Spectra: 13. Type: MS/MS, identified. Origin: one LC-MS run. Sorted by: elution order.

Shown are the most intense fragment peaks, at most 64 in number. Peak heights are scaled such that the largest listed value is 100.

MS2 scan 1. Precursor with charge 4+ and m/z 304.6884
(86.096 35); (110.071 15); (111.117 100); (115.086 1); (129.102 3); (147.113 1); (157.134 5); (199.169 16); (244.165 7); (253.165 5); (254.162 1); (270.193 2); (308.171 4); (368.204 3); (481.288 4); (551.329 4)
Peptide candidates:
* ALRPNLGLHPK [90%]
Mass error: -0.2 ppm
Intensity explained: 39%
Protein: Pseudaminic acid synthase (pseI, O24980)
Protein positions: 301-311
Ion assignments: 86.096: imm. L/I, 110.071: imm. H, 129.102: y1-H2O, 147.113: y1, 157.134: a2, 244.165: y2, 308.171: internal GLH, 368.204: internal RPN, 481.288: internal LRPN, 551.329: y5

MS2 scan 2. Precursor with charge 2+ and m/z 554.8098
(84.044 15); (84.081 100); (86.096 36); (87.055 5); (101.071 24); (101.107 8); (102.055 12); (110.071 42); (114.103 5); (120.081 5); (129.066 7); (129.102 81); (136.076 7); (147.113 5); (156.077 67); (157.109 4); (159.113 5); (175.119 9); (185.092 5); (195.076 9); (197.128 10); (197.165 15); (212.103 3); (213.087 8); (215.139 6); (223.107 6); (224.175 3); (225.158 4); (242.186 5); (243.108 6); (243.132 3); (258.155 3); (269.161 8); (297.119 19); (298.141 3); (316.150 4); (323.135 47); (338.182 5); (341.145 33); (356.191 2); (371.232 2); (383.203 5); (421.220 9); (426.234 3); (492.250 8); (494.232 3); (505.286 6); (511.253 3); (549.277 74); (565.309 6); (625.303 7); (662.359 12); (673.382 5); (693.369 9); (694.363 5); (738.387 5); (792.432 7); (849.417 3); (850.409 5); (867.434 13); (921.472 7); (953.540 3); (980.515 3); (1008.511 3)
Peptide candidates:
* KIELNQNLH [99%]
Mass error: +1.3 ppm
Intensity explained: 45%
Protein: 2,3,4,5-tetrahydropyridine-2,6-dicarboxylate N-succinyltransferase (dapD, O25343)
Protein positions: 393-401
Ion assignments: 84.044: imm. E-H2O, 84.081: imm. K-NH3, 86.096: imm. L/I, 87.055: imm. N, 101.071: imm. Q, 101.107: a1, 102.055: imm. E, 110.071: imm. H, 156.077: y1, 224.175: b2-H2O, 225.158: b2-NH3, 242.186: b2, 269.161: y2, 356.191: internal LNQ, 371.232: b3, 383.203: y3, 494.232: y4-NH3, 625.303: y5, 738.387: y6, 849.417: y7-H2O, 850.409: y7-NH3, 867.434: y7, 953.540: b8, 980.515: y8

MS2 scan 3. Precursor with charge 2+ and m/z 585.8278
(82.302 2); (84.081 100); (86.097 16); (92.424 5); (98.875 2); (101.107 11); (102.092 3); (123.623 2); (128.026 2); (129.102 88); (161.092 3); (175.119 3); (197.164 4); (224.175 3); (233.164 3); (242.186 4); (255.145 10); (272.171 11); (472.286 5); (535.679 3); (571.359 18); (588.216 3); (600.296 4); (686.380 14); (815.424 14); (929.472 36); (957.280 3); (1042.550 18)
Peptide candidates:
* KLNEDVTVPR [99%]
Mass error: +0.5 ppm
Intensity explained: 69%
Ion assignments: 84.081: imm. K-NH3, 86.097: imm. L/I, 101.107: a1, 175.119: y1, 224.175: b2-H2O, 242.186: b2, 255.145: y2-NH3, 272.171: y2, 472.286: y4, 571.359: y5, 600.296: b5, 686.380: y6, 815.424: y7, 929.472: y8, 1042.550: y9

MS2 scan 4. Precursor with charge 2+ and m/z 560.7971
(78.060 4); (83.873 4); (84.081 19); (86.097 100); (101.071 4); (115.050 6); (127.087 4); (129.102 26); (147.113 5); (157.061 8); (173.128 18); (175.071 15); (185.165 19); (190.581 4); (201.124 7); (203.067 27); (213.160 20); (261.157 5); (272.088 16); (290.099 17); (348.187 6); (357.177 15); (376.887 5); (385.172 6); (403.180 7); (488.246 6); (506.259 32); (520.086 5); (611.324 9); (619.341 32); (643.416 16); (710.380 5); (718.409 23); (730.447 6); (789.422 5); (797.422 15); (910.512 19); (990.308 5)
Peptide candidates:
* SDSLVIGTSNK [99%]
Mass error: +2.2 ppm
Intensity explained: 75%
Protein: NH(3)-dependent NAD(+) synthetase (nadE, O25096)
Protein positions: 125-135
Ion assignments: 84.081: imm. K-NH3, 86.097: imm. L/I, 129.102: y1-H2O, 147.113: y1, 173.128: internal SL-CO, 175.071: a2, 185.165: internal LV-CO, 201.124: internal SL, 203.067: b2, 213.160: internal LV, 261.157: y2, 272.088: b3-H2O, 290.099: b3, 348.187: y3, 385.172: b4-H2O, 403.180: b4, 488.246: y5-H2O, 506.259: y5, 619.341: y6, 718.409: y7

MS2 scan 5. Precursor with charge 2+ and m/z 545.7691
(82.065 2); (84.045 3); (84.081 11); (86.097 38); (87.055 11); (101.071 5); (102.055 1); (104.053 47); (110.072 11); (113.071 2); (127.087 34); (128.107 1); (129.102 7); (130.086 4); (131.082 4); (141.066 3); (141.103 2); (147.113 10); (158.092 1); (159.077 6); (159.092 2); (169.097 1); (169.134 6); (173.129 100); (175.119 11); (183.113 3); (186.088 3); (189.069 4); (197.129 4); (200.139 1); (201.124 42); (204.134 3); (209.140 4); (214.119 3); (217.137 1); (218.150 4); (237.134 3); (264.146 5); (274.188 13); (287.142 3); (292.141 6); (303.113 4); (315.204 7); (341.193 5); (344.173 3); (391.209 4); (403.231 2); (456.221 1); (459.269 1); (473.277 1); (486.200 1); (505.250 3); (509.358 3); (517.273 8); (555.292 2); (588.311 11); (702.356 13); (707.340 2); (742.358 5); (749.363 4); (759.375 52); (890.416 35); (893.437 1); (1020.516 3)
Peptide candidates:
* SLMGNANEVR [99%]
Mass error: -0.0 ppm
Intensity explained: 67%
Ion assignments: 84.045: imm. E-H2O, 86.097: imm. L/I, 87.055: imm. N, 102.055: imm. E, 104.053: imm. M, 158.092: y1-NH3, 173.129: a2, 175.119: y1, 183.113: b2-H2O, 186.088: internal NA, 189.069: internal MG, 201.124: b2, 274.188: y2, 303.113: internal MGN, 403.231: y3, 486.200: b5-NH3, 517.273: y4, 588.311: y5, 702.356: y6, 759.375: y7, 890.416: y8

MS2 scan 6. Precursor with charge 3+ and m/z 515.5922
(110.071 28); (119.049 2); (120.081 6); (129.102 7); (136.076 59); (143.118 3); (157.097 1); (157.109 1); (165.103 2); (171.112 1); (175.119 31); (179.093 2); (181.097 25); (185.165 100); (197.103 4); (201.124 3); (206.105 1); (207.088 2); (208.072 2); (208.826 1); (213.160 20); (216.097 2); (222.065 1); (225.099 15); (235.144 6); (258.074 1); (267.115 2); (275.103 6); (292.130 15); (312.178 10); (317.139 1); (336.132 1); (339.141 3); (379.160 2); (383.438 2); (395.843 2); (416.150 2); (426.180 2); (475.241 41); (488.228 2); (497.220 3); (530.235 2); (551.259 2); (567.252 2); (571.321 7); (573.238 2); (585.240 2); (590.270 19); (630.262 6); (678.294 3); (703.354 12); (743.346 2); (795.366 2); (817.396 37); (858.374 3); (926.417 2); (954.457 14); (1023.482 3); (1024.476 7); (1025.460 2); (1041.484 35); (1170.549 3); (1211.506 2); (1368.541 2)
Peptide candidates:
* LVYQSHNIDYHR [99%]
Mass error: +1.0 ppm
Intensity explained: 77%
Protein: GlutamylGlutaminyl-tRNA synthetase (gltX2, O25360)
Protein positions: 68-79
Ion assignments: 110.071: imm. H, 136.076: imm. Y, 157.109: y1-H2O, 175.119: y1, 185.165: a2, 197.103: internal SH-CO, 207.088: internal SH-H2O, 213.160: b2, 216.097: internal QS, 225.099: internal SH, 292.130: internal YQ, 312.178: y2, 339.141: internal SHN, 379.160: internal YQS, 475.241: y3, 573.238: y4-NH3, 590.270: y4, 703.354: y5, 817.396: y6, 954.457: y7, 1023.482: y8-H2O, 1041.484: y8

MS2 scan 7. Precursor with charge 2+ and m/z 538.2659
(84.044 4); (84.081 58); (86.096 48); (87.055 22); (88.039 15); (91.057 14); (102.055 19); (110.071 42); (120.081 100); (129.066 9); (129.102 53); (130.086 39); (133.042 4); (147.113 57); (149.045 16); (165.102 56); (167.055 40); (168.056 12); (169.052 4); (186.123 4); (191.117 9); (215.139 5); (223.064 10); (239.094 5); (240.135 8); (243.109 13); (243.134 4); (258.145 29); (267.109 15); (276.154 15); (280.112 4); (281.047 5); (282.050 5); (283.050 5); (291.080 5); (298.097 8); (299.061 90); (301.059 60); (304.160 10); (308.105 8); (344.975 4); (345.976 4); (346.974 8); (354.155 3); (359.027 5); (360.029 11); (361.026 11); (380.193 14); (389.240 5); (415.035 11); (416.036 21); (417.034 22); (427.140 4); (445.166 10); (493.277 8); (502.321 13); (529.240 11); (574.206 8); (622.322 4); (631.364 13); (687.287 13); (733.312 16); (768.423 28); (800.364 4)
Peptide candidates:
* FC(cam)HELLEK [99%]
Mass error: +0.4 ppm
Intensity explained: 51%
Ion assignments: 84.044: imm. E-H2O, 84.081: imm. K-NH3, 86.096: imm. L/I, 102.055: imm. E, 110.071: imm. H, 120.081: imm. F, 129.102: y1-H2O, 130.086: y1-NH3, 133.042: imm. C(cam), 147.113: y1, 258.145: y2-H2O, 276.154: y2, 280.112: a2, 308.105: b2, 380.193: internal HEL, 389.240: y3, 427.140: internal C(cam)HE, 445.166: b3, 493.277: internal HELL, 502.321: y4, 574.206: b4, 631.364: y5, 687.287: b5, 768.423: y6, 800.364: b6

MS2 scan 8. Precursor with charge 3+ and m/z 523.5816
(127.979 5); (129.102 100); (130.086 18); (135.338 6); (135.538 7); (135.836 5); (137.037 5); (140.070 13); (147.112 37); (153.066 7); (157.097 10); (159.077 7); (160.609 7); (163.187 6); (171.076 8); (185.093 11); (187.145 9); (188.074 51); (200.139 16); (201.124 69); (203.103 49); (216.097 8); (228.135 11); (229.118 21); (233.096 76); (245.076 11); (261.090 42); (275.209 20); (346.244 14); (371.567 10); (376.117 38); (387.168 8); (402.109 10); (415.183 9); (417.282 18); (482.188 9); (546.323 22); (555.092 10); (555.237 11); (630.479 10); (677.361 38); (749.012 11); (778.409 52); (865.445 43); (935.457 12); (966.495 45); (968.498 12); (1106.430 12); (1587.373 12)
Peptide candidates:
* MEDLNTSTMEAAKK [99%]
Mass error: +0.5 ppm
Intensity explained: 67%
Protein: Large ribosomal subunit protein uL11 (rplK, P66052)
Protein positions: 113-126
Ion assignments: 129.102: y1-H2O, 130.086: y1-NH3, 147.112: y1, 200.139: internal AK, 201.124: internal DL-CO, 216.097: internal NT, 228.135: internal LN, 229.118: internal DL, 233.096: a2, 245.076: internal ED, 261.090: b2, 275.209: y2, 346.244: y3, 376.117: b3, 417.282: y4, 546.323: y5, 677.361: y6, 778.409: y7, 865.445: y8, 966.495: y9

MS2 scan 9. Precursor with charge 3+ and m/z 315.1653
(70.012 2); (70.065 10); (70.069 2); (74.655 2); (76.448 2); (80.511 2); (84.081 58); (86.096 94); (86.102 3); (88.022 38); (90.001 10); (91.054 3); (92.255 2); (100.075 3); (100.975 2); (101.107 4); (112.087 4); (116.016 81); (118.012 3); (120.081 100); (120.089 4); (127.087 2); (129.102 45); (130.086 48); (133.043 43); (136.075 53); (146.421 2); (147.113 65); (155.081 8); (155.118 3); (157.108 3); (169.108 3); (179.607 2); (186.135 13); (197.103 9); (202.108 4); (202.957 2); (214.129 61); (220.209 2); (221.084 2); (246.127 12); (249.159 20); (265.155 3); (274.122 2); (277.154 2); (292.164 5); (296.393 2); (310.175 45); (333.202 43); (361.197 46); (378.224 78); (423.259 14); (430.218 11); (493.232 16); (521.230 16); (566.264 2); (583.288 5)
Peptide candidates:
* RGFC(cam)LYK [99%]
Mass error: -0.5 ppm
Intensity explained: 74%
Ion assignments: 84.081: imm. K-NH3, 86.096: imm. L/I, 101.107: imm. K, 112.087: imm. R-NH3, 120.081: imm. F, 129.102: y1-H2O, 130.086: y1-NH3, 133.043: imm. C(cam), 136.075: imm. Y, 147.113: y1, 186.135: a2, 197.103: b2-NH3, 214.129: b2, 246.127: internal C(cam)L-CO, 249.159: internal LY-CO, 274.122: internal C(cam)L, 277.154: internal LY, 292.164: y2-H2O, 310.175: y2, 333.202: a3, 361.197: b3, 423.259: y3, 493.232: a4, 521.230: b4, 566.264: y4-NH3, 583.288: y4

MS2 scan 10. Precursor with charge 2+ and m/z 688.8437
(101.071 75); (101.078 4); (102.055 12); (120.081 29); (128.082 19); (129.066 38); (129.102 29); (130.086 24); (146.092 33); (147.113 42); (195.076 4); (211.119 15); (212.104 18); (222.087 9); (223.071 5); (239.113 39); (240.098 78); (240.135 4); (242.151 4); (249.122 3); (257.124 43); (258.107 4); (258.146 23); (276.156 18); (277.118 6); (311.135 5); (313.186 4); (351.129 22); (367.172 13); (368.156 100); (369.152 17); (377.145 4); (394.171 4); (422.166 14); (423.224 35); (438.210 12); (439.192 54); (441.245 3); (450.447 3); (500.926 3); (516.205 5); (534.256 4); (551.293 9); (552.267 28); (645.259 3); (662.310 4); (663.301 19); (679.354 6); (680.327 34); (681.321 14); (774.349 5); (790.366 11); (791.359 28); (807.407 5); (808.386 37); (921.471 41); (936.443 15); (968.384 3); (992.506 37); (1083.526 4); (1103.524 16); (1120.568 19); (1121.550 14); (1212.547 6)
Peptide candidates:
* QQQALQQEFEK [99%]
Mass error: -0.3 ppm
Intensity explained: 76%
Ion assignments: 101.071: a1, 102.055: imm. E, 120.081: imm. F, 129.102: y1-H2O, 130.086: y1-NH3, 147.113: y1, 239.113: b2-H2O, 240.098: b2-NH3, 242.151: internal LQ, 249.122: internal EF-CO, 257.124: b2, 258.107: internal QE, 258.146: y2-H2O, 276.156: y2, 277.118: internal EF, 313.186: internal QAL, 367.172: b3-H2O, 368.156: b3-NH3, 423.224: y3, 438.210: b4-H2O, 439.192: b4-NH3, 441.245: internal QQAL, 534.256: y4-H2O, 551.293: b5-H2O, 552.267: y4, 662.310: y5-H2O, 663.301: y5-NH3, 679.354: b6-H2O, 680.327: y5, 790.366: y6-H2O, 791.359: y6-NH3, 807.407: b7-H2O, 808.386: y6, 921.471: y7, 992.506: y8, 1083.526: b9-H2O, 1120.568: y9

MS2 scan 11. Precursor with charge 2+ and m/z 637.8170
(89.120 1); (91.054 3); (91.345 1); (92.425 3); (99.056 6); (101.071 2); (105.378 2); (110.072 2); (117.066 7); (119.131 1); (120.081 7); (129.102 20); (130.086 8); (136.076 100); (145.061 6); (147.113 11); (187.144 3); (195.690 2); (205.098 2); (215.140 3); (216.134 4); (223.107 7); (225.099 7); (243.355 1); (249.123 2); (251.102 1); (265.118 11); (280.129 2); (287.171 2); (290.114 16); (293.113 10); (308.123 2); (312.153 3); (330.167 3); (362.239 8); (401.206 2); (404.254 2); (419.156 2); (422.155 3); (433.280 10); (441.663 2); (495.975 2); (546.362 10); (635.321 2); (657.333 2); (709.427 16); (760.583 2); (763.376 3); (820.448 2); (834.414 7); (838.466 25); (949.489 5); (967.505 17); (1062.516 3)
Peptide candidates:
* GSYEEYLASKK [99%]
Mass error: +0.3 ppm
Intensity explained: 80%
Ion assignments: 117.066: a2, 129.102: y1-H2O, 130.086: y1-NH3, 136.076: imm. Y, 145.061: b2, 147.113: y1, 216.134: internal SK, 223.107: internal SY-CO, 251.102: internal SY, 265.118: internal YE-CO, 280.129: a3, 287.171: internal ASK, 290.114: b3-H2O, 293.113: internal YE, 308.123: b3, 362.239: y3, 419.156: b4-H2O, 422.155: internal YEE, 433.280: y4, 546.362: y5, 709.427: y6, 820.448: y7-H2O, 838.466: y7, 949.489: y8-H2O, 967.505: y8

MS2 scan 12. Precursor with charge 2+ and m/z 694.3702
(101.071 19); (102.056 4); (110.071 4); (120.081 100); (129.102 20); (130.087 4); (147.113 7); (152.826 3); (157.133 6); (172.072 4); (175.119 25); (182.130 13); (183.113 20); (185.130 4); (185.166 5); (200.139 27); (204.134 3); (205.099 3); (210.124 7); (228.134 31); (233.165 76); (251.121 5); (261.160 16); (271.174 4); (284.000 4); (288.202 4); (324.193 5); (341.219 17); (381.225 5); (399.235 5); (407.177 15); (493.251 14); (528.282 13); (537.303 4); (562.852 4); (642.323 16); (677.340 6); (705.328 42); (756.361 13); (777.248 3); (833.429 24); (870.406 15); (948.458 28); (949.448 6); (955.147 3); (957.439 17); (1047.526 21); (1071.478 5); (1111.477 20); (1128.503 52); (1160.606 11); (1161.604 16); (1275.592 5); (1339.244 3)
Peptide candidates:
* QVLVDKPDFNGR [99%]
Mass error: +0.2 ppm
Intensity explained: 47%
Protein: ATP-dependent zinc metalloprotease FtsH (ftsH, P71408)
Protein positions: 336-347
Ion assignments: 101.071: a1, 120.081: imm. F, 172.072: internal NG, 175.119: y1, 200.139: a2, 210.124: b2-H2O, 228.134: b2, 324.193: b3-NH3, 341.219: b3, 493.251: y4, 537.303: b5-H2O, 705.328: y6, 833.429: y7, 948.458: y8, 1047.526: y9, 1160.606: y10

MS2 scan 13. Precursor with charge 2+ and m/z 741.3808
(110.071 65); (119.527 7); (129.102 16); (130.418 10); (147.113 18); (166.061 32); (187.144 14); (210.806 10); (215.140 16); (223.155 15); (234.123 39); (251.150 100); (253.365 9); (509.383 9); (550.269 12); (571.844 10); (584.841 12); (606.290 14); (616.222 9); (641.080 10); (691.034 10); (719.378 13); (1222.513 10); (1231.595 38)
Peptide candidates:
* LHNNANVLC(cam)LGEK [90%]
Mass error: +0.9 ppm
Intensity explained: 58%
Ion assignments: 110.071: imm. H, 129.102: y1-H2O, 147.113: y1, 223.155: a2, 251.150: b2, 550.269: b5, 606.290: y5, 719.378: y6, 1231.595: y11

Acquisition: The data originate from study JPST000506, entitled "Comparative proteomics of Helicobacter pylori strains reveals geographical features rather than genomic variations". Conditions of this sample: organism: Helicobacter pylori. Protein digestion was performed with trypsin.